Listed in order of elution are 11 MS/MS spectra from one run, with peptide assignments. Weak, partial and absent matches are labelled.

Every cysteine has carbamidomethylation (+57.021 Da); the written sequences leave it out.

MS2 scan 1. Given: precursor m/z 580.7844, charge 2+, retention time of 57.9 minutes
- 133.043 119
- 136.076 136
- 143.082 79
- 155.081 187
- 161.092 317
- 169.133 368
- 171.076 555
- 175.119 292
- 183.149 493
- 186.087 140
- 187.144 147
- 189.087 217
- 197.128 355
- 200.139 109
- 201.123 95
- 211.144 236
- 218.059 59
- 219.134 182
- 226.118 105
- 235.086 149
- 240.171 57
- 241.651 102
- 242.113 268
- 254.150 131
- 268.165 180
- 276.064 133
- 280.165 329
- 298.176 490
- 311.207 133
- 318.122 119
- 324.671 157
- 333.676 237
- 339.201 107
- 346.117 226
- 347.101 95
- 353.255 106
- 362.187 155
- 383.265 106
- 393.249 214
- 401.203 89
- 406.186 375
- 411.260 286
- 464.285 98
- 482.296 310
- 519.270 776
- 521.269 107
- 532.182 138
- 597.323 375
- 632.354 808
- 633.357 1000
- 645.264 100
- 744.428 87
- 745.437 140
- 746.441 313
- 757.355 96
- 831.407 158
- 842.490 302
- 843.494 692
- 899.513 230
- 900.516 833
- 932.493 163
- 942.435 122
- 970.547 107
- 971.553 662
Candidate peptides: {"PVTIADCGQLS": "high"}
Explained intensity: 25%
Residues whose order the peaks leave open: P1-V2, G8-Q9, L10-S11
Annotated peaks: 298.18 b3; 597.32 b6; 169.13 a2; 197.13 b2; 280.17 b3-18; 482.30 b5; 411.26 b4; 346.12 int(CGQ); 393.25 b4-18; 219.13 y2; 942.44 b9; 133.04 imm. C(cam); 383.27 a4; 464.29 b5-18; 757.36 b7; 347.10 int(ADC); 201.12 y2-18; 401.20 int(TIAD)

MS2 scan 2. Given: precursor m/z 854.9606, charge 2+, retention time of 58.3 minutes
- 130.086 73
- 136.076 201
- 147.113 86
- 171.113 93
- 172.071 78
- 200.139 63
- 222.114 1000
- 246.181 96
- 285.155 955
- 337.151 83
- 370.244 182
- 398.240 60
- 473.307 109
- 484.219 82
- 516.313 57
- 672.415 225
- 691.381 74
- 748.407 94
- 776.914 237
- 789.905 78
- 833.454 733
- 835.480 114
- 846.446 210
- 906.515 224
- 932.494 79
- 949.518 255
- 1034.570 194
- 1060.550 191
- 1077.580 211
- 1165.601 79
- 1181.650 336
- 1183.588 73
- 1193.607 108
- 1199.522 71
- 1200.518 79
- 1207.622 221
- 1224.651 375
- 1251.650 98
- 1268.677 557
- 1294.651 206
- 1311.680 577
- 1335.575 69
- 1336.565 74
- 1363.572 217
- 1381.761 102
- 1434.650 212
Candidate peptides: {"IGNLSFQNYRPTK[+43.0058]K": "fairly high"}
Explained intensity: 48%
Residues whose order the peaks leave open: I1-G2, P11-K13
Annotated peaks: 285.16 b3; 1311.68 y10; 1224.65 y9; 949.52 y7; 672.42 y5; 1207.62 y9-17; 1077.58 y8; 846.45 parent-17^2; 1294.65 y10-17; 136.08 imm. Y; 1060.55 y8-17; 370.24 a4; 835.48 y6; 1193.61 b10; 171.11 b2; 147.11 y1; 932.49 y7-17; 172.07 int(GN); 789.91 y13-17^2; 130.09 y1-17; 398.24 b4; 516.31 y4

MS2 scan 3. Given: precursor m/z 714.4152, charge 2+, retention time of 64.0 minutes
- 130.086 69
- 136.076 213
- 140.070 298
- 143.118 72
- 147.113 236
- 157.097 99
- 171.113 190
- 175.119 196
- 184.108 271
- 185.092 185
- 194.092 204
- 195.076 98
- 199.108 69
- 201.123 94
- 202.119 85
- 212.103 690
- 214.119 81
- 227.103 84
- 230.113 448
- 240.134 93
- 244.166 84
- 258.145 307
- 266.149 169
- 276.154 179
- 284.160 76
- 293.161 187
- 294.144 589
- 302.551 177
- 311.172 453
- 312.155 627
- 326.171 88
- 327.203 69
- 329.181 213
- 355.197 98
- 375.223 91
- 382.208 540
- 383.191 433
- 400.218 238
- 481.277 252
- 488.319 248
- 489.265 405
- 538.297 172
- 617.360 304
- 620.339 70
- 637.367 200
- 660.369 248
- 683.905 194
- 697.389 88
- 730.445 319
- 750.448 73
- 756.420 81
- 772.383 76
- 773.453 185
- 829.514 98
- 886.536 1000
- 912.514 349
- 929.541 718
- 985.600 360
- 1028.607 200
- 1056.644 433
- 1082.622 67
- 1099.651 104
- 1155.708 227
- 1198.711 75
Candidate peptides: {"QTVAVGVIK[+43.0058]NVEK": "fairly high"}
Explained intensity: 56%
Residues whose order the peaks leave open: Q1-T2, G6-V7
Annotated peaks: 929.54 y8; 212.10 b2-18; 312.16 b3-17; 382.21 b4-18; 311.17 b3-18; 230.11 b2; 383.19 b4-17; 489.27 y4; 912.51 y8-17; 258.15 y2-18; 481.28 b5-18; 660.37 y5; 400.22 b4; 147.11 y1; 329.18 b3; 1028.61 y9; 637.37 b7-18; 171.11 int(VA); 773.45 y6; 276.15 y2; 538.30 b6-18; 1099.65 y10; 157.10 int(VG); 201.12 int(TV); 375.22 y3; 202.12 a2; 214.12 int(NV); 756.42 y6-17; 1198.71 y11; 750.45 b8-18; 143.12 int(VA-28); 327.20 int(VAVG); 130.09 y1-17; 1082.62 y10-17

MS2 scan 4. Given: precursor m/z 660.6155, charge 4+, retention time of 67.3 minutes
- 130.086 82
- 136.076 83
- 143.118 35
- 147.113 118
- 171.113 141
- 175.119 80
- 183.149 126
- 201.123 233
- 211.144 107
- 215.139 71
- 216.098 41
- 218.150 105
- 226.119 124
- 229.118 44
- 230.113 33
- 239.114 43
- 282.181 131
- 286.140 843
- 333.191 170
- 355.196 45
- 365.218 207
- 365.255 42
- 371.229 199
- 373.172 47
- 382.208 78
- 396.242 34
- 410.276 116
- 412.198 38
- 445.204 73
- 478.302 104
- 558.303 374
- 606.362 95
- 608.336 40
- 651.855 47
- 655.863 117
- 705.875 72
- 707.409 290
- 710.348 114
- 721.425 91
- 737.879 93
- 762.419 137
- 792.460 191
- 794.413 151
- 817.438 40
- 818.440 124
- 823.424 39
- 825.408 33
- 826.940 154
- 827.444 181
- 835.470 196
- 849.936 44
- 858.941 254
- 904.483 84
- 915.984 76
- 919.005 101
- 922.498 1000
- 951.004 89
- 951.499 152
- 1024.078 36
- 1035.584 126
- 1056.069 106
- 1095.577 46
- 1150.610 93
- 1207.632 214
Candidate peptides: {"QGTLKPLAIELTRPTM[+15.9949]EGKPQWK at M+1": "fairly high"}
Explained intensity: 36%
Residues whose order the peaks leave open: Q1-K5, P6-L7, A8-I9, T12-K19, P20-Q21
Annotated peaks: 558.30 y4; 858.94 y14^2; 792.46 b8-17; 827.44 y14-64^2+i; 333.19 y2; 826.94 y14-64^2; 951.50 y16^2+i; 794.41 y13^2; 762.42 y13-64^2; 282.18 int(PLA); 147.11 y1; 655.86 parent-18^4; 410.28 int(KPLA); 1056.07 y18^2; 919.01 y16-64^2; 737.88 y12^2; 721.43 b7-17; 951.00 y16^2; 130.09 y1-17; 382.21 b4-18; 705.88 y12-64^2; 849.94 y14-18^2; 608.34 b6-17; 412.20 int(PQW); 396.24 b8-18^2

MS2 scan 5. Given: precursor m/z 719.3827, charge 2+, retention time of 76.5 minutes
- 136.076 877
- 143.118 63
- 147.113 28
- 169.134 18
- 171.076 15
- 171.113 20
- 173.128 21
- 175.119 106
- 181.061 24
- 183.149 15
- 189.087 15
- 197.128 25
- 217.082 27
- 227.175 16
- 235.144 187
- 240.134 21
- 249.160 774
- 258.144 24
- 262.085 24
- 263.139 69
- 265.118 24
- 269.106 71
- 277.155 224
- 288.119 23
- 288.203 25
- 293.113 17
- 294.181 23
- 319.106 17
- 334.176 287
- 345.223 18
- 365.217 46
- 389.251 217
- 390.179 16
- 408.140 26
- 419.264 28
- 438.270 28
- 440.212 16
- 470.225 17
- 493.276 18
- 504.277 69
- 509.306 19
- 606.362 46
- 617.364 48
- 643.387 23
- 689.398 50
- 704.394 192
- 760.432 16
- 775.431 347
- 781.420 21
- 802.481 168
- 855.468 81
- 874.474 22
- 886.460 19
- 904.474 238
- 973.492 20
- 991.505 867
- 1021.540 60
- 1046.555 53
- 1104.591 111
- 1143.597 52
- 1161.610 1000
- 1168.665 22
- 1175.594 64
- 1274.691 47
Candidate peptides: {"YIGLSEASLDTIR": "medium"}
Annotated peaks: 1161.61 y11; 136.08 imm. Y; 991.51 y9; 249.16 a2; 775.43 y7; 334.18 b3; 904.47 y8; 277.16 b2; 389.25 y3; 704.39 y6; 1104.59 y10; 175.12 y1; 504.28 y4; 143.12 int(IG-28); 1143.60 y11-18; 617.36 y5; 1274.69 y12; 217.08 int(SE); 288.20 y2; 258.14 int(GLS); 288.12 int(SEA); 240.13 int(GLS-18); 973.49 y9-18; 171.11 int(IG); 886.46 y8-18; 189.09 int(SE-28)

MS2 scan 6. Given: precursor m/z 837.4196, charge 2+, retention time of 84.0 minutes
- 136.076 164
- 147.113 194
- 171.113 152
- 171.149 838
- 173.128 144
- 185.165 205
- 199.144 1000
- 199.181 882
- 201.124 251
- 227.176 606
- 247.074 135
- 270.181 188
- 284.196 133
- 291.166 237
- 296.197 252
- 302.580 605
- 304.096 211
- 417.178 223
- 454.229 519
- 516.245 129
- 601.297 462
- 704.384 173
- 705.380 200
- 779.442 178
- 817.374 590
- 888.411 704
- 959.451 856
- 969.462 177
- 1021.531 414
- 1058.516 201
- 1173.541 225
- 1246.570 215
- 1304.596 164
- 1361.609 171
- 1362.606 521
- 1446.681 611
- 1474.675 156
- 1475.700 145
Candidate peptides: {"VVIGMDVAASEFYGSK at M+1": "high"}
Explained intensity: 59%
Residues whose order the peaks leave open: G4-M5, S10-E11, G14-S15
Annotated peaks: 199.14 b2; 959.45 y9; 171.15 a2; 888.41 y8; 817.37 y7; 1362.61 y13+i; 454.23 y4; 601.30 y5; 291.17 y3; 1173.54 y11; 417.18 int(IGMD); 304.10 int(GMD); 1058.52 y10; 147.11 y1; 270.18 int(VIG); 1361.61 y13; 136.08 imm. Y; 1474.68 y14; 171.11 int(IG); 247.07 int(MD)

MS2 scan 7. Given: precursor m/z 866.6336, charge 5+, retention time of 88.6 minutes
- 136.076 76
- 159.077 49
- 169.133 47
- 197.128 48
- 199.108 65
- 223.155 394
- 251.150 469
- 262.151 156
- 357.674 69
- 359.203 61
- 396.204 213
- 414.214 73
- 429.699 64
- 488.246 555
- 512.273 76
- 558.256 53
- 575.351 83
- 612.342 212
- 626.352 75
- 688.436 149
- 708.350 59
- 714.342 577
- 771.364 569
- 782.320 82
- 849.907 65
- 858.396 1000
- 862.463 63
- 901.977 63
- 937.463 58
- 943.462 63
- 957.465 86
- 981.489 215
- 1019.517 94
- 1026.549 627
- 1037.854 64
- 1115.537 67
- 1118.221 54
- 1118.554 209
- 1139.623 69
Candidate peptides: {"HLYWTLTQQLAHHTIN[+0.9840]GCNLRPGDILGTGTVSGPEPESR at M+2": "medium", "HLYWTLTQQLAHHTINGCN[+0.9840]LRPGDILGTGTVSGPEPESR at M+2": "very low"}
Annotated peaks for the first candidate: 858.40 y8; 714.34 y6; 771.36 y7; 488.25 y4; 251.15 b2; 223.16 a2; 396.20 b3-18; 262.15 y2; 957.47 y9; 136.08 imm. Y; 414.21 b3; 357.67 y6^2; 1115.54 y11; 429.70 y8^2; 1037.85 b27^3; 943.46 b24^3; 159.08 int(GT)

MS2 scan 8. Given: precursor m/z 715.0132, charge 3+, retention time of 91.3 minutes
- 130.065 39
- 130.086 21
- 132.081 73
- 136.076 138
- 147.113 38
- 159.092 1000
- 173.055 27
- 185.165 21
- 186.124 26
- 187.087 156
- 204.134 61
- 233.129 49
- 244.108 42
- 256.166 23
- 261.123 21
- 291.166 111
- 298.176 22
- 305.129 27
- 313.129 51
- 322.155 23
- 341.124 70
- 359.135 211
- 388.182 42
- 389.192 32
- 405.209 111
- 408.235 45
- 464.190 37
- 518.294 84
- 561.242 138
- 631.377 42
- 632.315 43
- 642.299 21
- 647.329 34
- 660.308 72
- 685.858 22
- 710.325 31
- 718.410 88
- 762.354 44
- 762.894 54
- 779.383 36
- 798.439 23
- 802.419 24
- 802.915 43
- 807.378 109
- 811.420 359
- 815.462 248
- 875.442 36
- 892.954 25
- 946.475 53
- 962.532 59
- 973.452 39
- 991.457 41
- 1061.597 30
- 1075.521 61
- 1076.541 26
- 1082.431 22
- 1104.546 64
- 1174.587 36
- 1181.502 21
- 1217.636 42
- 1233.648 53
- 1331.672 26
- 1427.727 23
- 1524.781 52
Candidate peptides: unknown

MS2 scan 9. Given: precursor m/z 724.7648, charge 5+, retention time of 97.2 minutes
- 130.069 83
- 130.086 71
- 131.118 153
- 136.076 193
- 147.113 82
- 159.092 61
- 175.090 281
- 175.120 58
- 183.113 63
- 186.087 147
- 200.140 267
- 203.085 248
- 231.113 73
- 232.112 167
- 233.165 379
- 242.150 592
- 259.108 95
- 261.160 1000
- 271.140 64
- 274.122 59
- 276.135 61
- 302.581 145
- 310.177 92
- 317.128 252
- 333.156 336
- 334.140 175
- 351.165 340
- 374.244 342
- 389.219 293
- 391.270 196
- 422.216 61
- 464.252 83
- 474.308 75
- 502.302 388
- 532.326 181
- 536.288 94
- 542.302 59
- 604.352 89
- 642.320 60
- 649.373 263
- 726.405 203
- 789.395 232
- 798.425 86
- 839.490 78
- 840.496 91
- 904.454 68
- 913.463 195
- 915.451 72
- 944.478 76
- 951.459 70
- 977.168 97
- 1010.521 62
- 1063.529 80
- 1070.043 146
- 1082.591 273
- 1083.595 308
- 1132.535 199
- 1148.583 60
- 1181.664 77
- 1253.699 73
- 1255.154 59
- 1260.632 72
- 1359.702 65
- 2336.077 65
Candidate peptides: {"MANLCVVGGHAVNGVAEIHSEIVKDEVFNAFYK at M+2": "fairly high"}
Explained intensity: 27%
Residues whose order the peaks leave open: M1-A2, C5-V6, V7-V15, A16-I18, H19-I22, D25-V27, N29-F31
Annotated peaks: 333.16 int(FNA); 175.09 a2; 317.13 b3; 203.09 b2; 789.40 y6; 1132.54 y9; 913.46 y15^2; 136.08 imm. Y; 1070.04 y18^2; 977.17 y27^3; 310.18 y2; 147.11 y1; 1063.53 y29^3; 1260.63 y10; 130.09 y1-17; 904.45 y15-18^2; 1359.70 y11; 271.14 int(VNG); 422.22 int(HAVN); 642.32 y5

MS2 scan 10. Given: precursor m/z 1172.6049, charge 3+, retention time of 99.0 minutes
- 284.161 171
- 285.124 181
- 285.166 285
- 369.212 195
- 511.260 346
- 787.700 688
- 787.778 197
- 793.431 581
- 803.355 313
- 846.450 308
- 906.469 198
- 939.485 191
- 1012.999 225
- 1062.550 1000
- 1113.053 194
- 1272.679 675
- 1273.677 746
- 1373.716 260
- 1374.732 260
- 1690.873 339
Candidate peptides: {"RQPEGPKPGFM[+15.9949]VEGATLETVTPIPYDVVNDLK at M+2": "low"}
Annotated peaks: 1062.55 y9; 1273.68 y11+i; 1272.68 y11; 793.43 b7; 511.26 b4; 285.17 b2; 1373.72 y12; 1013.00 b19-17^2; 906.47 b17^2; 1113.05 b21-17^2

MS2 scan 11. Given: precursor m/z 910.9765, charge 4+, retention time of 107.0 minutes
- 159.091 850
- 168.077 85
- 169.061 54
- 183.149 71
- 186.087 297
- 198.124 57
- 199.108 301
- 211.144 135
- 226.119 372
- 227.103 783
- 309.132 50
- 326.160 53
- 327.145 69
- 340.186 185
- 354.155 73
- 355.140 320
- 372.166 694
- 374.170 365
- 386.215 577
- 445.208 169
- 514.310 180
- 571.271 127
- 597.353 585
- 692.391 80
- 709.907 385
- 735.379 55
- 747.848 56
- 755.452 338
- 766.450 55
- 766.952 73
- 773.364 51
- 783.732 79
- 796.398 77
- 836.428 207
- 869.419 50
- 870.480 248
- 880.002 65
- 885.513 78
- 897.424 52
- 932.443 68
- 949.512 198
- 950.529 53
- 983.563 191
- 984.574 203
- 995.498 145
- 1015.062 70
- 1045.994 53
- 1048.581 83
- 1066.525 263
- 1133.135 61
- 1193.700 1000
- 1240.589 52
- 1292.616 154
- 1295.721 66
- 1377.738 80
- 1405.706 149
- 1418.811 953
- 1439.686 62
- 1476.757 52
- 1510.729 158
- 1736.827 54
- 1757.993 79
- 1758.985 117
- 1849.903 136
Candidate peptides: {"QGWPEFAPYDAIHVGAAAPEIPQPLIDQLKPGGR at M+2": "fairly high"}
Explained intensity: 78%
Residues whose order the peaks leave open: Q1-G2, P4-A16, P19-E20, P22-Q23, P24-L25, Q28-L29, P31-R34
Annotated peaks: 1193.70 y11; 1418.81 y13; 159.09 imm. W; 227.10 int(PE); 372.17 b3; 597.35 y11^2; 386.22 y4; 709.91 y13^2; 226.12 int(PQ); 374.17 int(PEF); 755.45 y7; 355.14 b3-17; 199.11 int(PE-28); 186.09 b2; 870.48 y8; 984.57 y9+i; 983.56 y9; 340.19 int(PEI); 514.31 y5; 445.21 int(PEFA); 211.14 int(IP); 1758.99 y16+i; 168.08 b2-18; 1757.99 y16; 766.95 y14^2+i; 354.16 b3-18; 183.15 int(IP-28); 932.44 b18-18^2; 198.12 int(PQ-28); 747.85 b13-18^2; 766.45 y14^2; 169.06 b2-17; 950.53 y18^2; 1045.99 b20-17^2; 897.42 b17-17^2

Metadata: Sample organism: Cajanus cajan. Sample details: material: leaf. Digest: trypsin. Instrument = Q Exactive HF.